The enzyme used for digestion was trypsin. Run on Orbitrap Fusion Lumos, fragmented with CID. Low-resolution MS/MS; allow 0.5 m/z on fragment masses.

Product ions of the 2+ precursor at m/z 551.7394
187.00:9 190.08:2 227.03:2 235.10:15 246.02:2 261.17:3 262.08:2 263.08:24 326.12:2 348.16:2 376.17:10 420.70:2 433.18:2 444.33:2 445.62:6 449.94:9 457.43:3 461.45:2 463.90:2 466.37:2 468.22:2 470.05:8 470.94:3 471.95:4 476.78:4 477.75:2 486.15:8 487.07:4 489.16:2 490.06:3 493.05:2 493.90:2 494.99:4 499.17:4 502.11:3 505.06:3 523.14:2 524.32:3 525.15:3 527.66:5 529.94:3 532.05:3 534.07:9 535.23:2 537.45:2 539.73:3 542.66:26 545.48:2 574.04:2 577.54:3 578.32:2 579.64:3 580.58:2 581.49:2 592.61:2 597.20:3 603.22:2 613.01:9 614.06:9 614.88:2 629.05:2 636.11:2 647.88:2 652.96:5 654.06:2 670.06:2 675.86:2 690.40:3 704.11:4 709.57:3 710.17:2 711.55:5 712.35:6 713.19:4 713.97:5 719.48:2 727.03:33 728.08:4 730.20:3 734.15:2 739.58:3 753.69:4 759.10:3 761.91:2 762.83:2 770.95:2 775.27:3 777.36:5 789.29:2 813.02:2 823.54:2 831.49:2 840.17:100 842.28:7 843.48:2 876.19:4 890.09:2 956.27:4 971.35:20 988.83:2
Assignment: MMINYGMDK [0.99]
Modifications: none
Chemical formula: C46H75N11O14S3
Mass error: -1.3 ppm
Precursor neutral mass: 1101.464 Da
Order not fixed by the main ion series: G6-D8
What each peak is: 235.10 is a2; 263.08 is b2; 376.17 is b3; 449.94 is y4; 471.95 is b4-H2O; 486.15 is y8^2+; 490.06 is b4; 542.66 is parent-H2O^2+; 613.01 is y5; 636.11 is b5-NH3; 652.96 is b5; 654.06 is b5 isotope; 727.03 is y6; 728.08 is y6 isotope; 840.17 is y7; 956.27 is b8; 971.35 is y8